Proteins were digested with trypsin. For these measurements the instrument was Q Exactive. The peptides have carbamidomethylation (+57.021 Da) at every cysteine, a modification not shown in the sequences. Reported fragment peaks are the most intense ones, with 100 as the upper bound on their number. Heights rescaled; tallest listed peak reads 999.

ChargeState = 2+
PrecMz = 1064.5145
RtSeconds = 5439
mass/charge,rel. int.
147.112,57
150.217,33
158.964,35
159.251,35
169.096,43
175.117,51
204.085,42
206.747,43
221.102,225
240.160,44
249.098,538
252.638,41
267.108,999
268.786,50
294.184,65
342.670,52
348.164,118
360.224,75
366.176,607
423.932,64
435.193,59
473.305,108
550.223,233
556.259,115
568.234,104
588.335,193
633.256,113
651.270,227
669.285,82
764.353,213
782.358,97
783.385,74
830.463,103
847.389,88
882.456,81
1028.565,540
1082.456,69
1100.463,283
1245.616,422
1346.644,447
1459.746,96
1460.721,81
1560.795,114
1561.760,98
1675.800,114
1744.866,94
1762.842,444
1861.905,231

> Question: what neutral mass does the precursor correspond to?
Multiplying (m/z − 1.00728) by 2 gives a neutral mass of 2127.014 Da.

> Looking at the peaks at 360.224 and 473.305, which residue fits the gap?
The gap comes to 113.081. The residue that fits is leucine or isoleucine (L/I), residue mass 113.084.

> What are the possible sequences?
#1 EHVSDTLTGCPTLEDLNVK (confidence 99%)

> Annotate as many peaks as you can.
147.11: y1+; 249.10: b2-H2O+; 267.11: b2+; 348.16: b3-H2O+; 360.22: y3+; 366.18: b3+; 435.19: b4-H2O+; 473.31: y4+; 550.22: b5-H2O+; 556.26: internal PTLED; 568.23: b5+; 588.34: y5+; 651.27: b6-H2O+; 669.29: b6+; 764.35: b7-H2O+; 782.36: b7+; 830.46: y7+; 1028.57: y9+; 1082.46: b10-H2O+; 1100.46: b10+; 1245.62: y11+; 1346.64: y12+; 1459.75: y13+; 1560.80: y14+; 1675.80: y15+; 1744.87: y16-H2O+; 1762.84: y16+; 1861.91: y17+

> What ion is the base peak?
That peak, m/z 267.108, is b2+: the first 2 residues (EH), charge 1+.